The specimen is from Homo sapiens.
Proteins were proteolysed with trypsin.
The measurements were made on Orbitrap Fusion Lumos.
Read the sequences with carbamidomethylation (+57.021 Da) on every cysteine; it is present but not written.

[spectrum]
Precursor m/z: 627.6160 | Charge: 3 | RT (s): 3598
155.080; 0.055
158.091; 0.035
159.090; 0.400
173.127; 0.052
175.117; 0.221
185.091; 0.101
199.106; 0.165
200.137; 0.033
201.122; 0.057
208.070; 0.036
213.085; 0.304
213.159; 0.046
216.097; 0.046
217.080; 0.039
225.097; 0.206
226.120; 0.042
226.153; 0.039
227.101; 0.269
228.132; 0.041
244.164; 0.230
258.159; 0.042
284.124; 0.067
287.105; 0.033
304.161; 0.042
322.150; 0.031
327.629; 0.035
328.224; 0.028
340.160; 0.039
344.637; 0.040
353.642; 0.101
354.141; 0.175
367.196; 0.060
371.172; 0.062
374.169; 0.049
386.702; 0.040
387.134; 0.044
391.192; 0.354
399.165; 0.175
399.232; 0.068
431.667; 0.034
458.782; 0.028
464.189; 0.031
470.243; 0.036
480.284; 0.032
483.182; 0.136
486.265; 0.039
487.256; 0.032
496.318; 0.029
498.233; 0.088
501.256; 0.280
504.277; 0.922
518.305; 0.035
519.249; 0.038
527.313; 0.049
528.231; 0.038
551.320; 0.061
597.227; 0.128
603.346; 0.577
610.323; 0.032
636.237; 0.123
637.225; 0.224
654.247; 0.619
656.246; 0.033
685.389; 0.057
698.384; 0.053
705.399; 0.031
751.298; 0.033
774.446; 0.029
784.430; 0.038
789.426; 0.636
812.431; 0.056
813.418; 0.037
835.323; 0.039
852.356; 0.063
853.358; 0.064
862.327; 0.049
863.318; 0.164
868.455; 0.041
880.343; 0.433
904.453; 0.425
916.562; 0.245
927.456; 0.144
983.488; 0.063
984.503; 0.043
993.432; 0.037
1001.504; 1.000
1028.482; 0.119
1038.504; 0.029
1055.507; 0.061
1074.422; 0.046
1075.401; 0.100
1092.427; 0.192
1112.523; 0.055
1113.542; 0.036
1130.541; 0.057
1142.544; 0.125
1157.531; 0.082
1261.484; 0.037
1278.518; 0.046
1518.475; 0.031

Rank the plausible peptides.
SHEENGPEPDWVLSER, confident

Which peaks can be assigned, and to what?
155.08 [int GP], 158.09 [y1-NH3], 159.09 [imm W], 173.13 [int LS-CO], 175.12 [y1], 185.09 [int PD-CO], 199.11 [int PE-CO], 201.12 [int LS], 213.09 [int PD], 213.16 [int VL], 217.08 [int SE], 225.10 [b2], 227.10 [int PE], 284.12 [int GPE], 304.16 [y2], 327.63 [b6^2], 354.14 [b3], 374.17 [y3-NH3], 386.70 [y6-NH3^2], 391.19 [y3], 399.17 [int PDW], 431.67 [b8-H2O^2], 483.18 [b4], 486.27 [y4-H2O], 487.26 [y4-NH3], 498.23 [int PDWV], 501.26 [y8^2], 504.28 [y4], 597.23 [b5], 603.35 [y5], 636.24 [b6-H2O], 637.23 [b6-NH3], 654.25 [b6], 751.30 [b7], 789.43 [y6], 862.33 [b8-H2O], 863.32 [b8-NH3], 880.34 [b8], 904.45 [y7], 983.49 [y8-H2O], 1001.50 [y8], 1074.42 [b10-H2O], 1075.40 [b10-NH3], 1092.43 [b10], 1112.52 [y9-H2O], 1130.54 [y9], 1261.48 [b11-NH3]

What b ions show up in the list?
b2, b3, b4, b5, b6, b7, b8 and b10.

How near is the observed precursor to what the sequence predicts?
theoretical_mz=627.6185; error=-4.0 ppm.

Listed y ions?
y1, y2, y3, y4, y5, y6, y7, y8 and y9.

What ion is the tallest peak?
Peak m/z 1001.504 -> y8: the last 8 residues (PDWVLSER), charge 1+.